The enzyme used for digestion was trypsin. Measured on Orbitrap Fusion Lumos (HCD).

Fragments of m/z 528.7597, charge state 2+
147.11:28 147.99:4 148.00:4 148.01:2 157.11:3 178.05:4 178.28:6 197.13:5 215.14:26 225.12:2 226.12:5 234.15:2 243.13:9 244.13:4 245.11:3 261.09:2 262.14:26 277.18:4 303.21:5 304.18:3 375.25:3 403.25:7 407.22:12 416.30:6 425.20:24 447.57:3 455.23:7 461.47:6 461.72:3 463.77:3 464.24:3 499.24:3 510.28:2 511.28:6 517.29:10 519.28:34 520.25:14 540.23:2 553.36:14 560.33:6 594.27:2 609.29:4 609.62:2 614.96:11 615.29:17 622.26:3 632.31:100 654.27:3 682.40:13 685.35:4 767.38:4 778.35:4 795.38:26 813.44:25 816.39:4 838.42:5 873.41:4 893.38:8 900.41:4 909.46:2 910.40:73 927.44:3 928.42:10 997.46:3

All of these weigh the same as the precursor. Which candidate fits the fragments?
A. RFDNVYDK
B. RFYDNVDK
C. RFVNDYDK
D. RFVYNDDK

The peptide is RFVNDYDK (C).

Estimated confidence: very strong
Interpreted peaks: y1 147.11, y2-H2O 244.13, y2-NH3 245.11, y2 262.14, b2 304.18, a3 375.25, b3 403.25, y3 425.20, b4 517.29, precursor-NH3(2+) 520.25, y4 540.23, b5-NH3 615.29, b5 632.31, y5 654.27, a6 767.38, b6-NH3 778.35, b6 795.38, b7-NH3 893.38, y7 900.41, b7 910.40